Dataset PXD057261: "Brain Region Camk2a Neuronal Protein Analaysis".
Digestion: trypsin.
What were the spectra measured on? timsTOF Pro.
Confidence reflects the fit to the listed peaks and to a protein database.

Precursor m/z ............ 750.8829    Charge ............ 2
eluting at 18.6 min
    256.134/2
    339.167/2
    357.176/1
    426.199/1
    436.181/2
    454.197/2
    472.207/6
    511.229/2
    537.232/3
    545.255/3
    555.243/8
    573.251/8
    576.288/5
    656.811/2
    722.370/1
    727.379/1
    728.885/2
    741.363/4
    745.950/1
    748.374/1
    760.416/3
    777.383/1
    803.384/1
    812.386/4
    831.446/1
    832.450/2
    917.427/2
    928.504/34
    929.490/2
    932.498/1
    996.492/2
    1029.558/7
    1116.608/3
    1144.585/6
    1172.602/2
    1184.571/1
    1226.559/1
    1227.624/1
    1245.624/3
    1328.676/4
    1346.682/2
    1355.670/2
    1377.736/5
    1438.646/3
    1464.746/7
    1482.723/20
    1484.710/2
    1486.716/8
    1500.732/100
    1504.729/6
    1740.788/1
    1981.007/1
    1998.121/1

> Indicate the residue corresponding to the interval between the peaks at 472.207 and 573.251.
Difference 101.044, in line with threonine (T) (residue mass 101.048).

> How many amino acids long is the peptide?
Number of residues: 14.

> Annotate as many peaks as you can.
| m/z | ion |
|---|---|
| 576.288 | y4 |
| 760.416 | y6 +AI |
| 831.446 | y7 +A |
| 928.504 | y8 +P |
| 1029.558 | y9 +T |
| 1144.585 | y10 +D |
| 1245.624 | y11 +T |
| 1346.682 | y12 +T |
| 722.370 | y13^2 +P |
| 256.134 | b3 +GPT |
| 357.176 | b4 +T |
| 472.207 | b5 +D |
| 573.251 | b6 +T |
| 812.386 | b9 +PAA |
| 1227.624 | y11-H2O |
| 1328.676 | y12-H2O |
| 339.167 | b4-H2O |
| 454.197 | b5-H2O |
| 555.243 | b6-H2O |
| 545.255 | a6 |

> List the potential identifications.
GPTTDTPAAIQIC[+57.0215]R (confidence 99%)

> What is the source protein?
Isoform A of Cytosolic acyl coenzyme A thioester hydrolase (Acot7, Q91V12-2), residues 3 to 16; the same sequence is also encoded elsewhere (other genes: 1).